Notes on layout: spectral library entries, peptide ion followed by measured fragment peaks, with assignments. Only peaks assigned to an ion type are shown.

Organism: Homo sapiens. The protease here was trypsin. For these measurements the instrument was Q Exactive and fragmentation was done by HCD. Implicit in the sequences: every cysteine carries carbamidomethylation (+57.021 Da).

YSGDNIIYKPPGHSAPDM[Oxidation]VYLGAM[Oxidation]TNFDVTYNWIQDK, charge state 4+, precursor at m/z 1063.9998
```text
peak 110.07 11 = H immonium
peak 120.08 39 = F immonium
peak 129.10 37 = y1-H2O
peak 130.09 13 = y1-NH3
peak 136.08 100 = Y immonium
peak 147.11 31 = y1
peak 159.09 24 = W immonium
peak 171.11 10 = internal LG
peak 201.12 10 = internal VT
peak 216.10 20 = internal TN
peak 223.11 16 = a2
peak 228.13 11 = internal NI
peak 231.08 12 = internal M[Oxidation]T-H2O
peak 234.12 11 = internal NF-CO
peak 242.15 10 = internal IQ
peak 249.09 16 = internal M[Oxidation]T
peak 251.10 14 = b2
peak 262.12 12 = internal NF
peak 262.14 50 = y2
peak 263.10 10 = internal FD
peak 276.10 13 = internal GAM[Oxidation]
peak 292.17 11 = internal YK
peak 301.13 17 = internal NW
peak 360.12 14 = internal PDM[Oxidation]
peak 372.19 48 = y3-H2O
peak 373.17 44 = y3-NH3
peak 377.15 16 = internal NFD
peak 389.19 12 = internal LGAM[Oxidation]
peak 390.20 66 = y3
peak 400.18 10 = internal GDNI
peak 414.22 11 = internal NWI
peak 423.15 13 = b4
peak 503.28 67 = y4
peak 520.17 12 = b5-NH3
peak 537.20 10 = b5
peak 622.29 14 = a6
peak 632.27 10 = b6-H2O
peak 633.25 22 = b6-NH3
peak 650.28 32 = b6
peak 689.36 43 = y5
peak 746.34 16 = b7-NH3
peak 763.37 26 = b7
peak 803.41 53 = y6
peak 909.40 11 = b8-NH3
peak 926.43 15 = b8
peak 966.47 60 = y7
peak 980.45 18 = b18²⁺
peak 1029.99 35 = b19²⁺
peak 1054.52 11 = b9
peak 1067.52 88 = y8
peak 1111.52 24 = b20²⁺
peak 1166.59 31 = y9
peak 1168.06 16 = b21²⁺
peak 1168.56 26 = b21²⁺ M+1
peak 1196.57 11 = b22²⁺
peak 1232.09 15 = b23²⁺
peak 1281.61 44 = y10
peak 1428.69 14 = y11
```
Assignment confidence: secure, 98%

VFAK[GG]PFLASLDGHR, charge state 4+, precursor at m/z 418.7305
```text
peak 110.07 12 = H immonium
peak 120.08 100 = F immonium
peak 156.59 5 = y2²⁺
peak 157.13 12 = internal LA-CO
peak 159.08 5 = internal AS
peak 173.13 23 = internal SL-CO
peak 175.12 27 = y1
peak 185.10 6 = y3²⁺
peak 185.13 7 = internal LA
peak 201.12 7 = internal SL
peak 217.13 31 = internal PF-CO
peak 219.15 46 = a2
peak 242.62 5 = y4²⁺
peak 245.13 25 = internal PF
peak 247.14 23 = b2
peak 295.15 5 = y2-NH3
peak 299.16 9 = y5²⁺
peak 318.18 5 = b3
peak 342.68 14 = y6²⁺
peak 358.21 8 = internal PFL
peak 369.20 58 = y3
peak 378.19 7 = y7²⁺
peak 461.25 11 = internal FAK[GG]
peak 484.23 41 = y4
peak 487.27 5 = internal K[GG]PF
peak 558.30 5 = internal FAK[GG]P
peak 597.31 17 = y5
peak 684.34 29 = y6
peak 755.38 24 = y7
peak 868.46 9 = y8
```
Assignment confidence: secure, 99%